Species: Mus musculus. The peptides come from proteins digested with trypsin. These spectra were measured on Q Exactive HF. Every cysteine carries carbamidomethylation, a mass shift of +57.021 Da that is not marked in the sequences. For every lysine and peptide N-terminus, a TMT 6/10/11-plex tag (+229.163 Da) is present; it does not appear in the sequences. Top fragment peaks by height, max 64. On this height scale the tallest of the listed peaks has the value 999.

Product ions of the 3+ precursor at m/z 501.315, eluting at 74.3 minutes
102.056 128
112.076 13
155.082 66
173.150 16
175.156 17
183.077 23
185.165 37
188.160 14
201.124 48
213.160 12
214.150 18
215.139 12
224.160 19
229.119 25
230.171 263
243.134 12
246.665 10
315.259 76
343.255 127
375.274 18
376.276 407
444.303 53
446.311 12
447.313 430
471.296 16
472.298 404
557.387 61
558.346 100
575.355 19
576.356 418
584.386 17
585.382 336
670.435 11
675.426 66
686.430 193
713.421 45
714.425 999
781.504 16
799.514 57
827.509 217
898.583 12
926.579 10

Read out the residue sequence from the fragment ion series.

The neutral mass is 1500.923 Da for the 3+ precursor at m/z 501.315.

Reading the y ions from the C-terminus, with water plus a proton (19.018) as the start:
y1 376.276: +357.258 = K(+229.16)
y2 447.313: +71.037 = A
y3 576.356: +129.043 = E
y4 675.426: +99.070 = V
The whole peptide (MH+) lies 826.50 above the last y ion, matching unidentified residues

b fragments, read from the N-terminus, starting with one proton (1.007):
b1 343.255: +342.248 = L/I with the terminal +229.16
b2 472.298: +129.043 = E
b3 585.382: +113.084 = L/I
b4 714.425: +129.043 = E
b5 827.509: +113.084 = L/I
b6 926.579: +99.070 = V
Going from the last b ion to the whole peptide (MH+ minus water): 557.34 = unidentified residues

It matches IELELVEAK, which is 1500.917 Da by calculation. The steps do not tell L from I, so the letters chosen there are not shown by the ladders.

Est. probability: 0.99
Marked peaks:
ion	m/z
y1	376.276
y2	447.313
y2++	224.160
y3	576.356
y4	675.426
b1	343.255
b2	472.298
b3	585.382
b4	714.425
b5	827.509
b6	926.579
y3-H2O	558.346
a1	315.259
a2	444.303
a3	557.387
a4	686.430
a5	799.514
a6	898.583
internal LV-CO	185.165
internal VE-CO	201.124
internal LV	213.160
internal EL-CO	215.139
internal VE	229.119
internal EL	243.134
imm E	102.056
cleaved tag	230.171